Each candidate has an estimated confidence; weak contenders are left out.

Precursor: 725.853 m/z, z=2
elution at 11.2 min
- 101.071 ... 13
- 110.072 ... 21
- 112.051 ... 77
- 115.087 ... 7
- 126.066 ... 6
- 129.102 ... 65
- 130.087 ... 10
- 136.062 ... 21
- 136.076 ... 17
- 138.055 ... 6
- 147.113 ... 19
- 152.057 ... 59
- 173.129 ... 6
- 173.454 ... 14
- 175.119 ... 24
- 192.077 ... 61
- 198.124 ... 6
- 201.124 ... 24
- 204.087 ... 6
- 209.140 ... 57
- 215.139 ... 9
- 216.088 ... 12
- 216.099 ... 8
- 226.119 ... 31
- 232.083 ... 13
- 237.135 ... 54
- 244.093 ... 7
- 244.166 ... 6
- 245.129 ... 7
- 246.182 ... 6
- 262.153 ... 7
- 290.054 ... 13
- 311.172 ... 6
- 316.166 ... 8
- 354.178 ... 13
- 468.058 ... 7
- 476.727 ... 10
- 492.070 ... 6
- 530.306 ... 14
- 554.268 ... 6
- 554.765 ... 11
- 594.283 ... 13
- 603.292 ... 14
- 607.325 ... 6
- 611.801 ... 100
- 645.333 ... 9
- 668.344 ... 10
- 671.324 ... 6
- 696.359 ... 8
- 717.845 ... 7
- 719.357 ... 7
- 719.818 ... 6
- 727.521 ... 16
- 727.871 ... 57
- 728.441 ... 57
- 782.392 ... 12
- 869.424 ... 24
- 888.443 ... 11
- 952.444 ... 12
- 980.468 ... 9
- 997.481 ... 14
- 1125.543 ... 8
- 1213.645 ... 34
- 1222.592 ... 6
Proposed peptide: DLPQQSHDAAVNR (99%)
Elemental formula: C59H95N21O22 | Calculated mass: 1449.6961 Da | Share of listed intensity explained: 26% | Cleavages seen: 9 of 12 | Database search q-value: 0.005 | Neutral mass: 1449.691 Da
Fragment ions: Q immonium 101.071; H immonium 110.072; y(1) 175.119; a(2) 201.124; int PQQ 354.178; y(5) 530.306; y(10)-H2O++ 554.268; y(10)-NH3++ 554.765; y(11)-NH3++ 603.292; y(11)++ 611.801; y(6) 645.333; y(12)++ 668.344; y(7) 782.392; y(8) 869.424; y(9) 997.481; y(10) 1125.543; y(11) 1222.592

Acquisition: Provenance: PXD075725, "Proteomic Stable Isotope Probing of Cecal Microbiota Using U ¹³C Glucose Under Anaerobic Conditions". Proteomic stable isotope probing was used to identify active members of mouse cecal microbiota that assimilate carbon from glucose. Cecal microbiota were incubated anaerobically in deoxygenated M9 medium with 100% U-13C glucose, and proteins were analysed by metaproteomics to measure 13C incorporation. Sample conditions: organism: mouse cecal microbiota; treatment: 100% U-13C glucose labelling; medium: deoxygenated M9 medium with 0.3 g/L sodium thioglycolate; setting: anaerobic incubation. Proteins were proteolysed with trypsin. Spectra were recorded on Orbitrap Fusion Lumos using HCD fragmentation.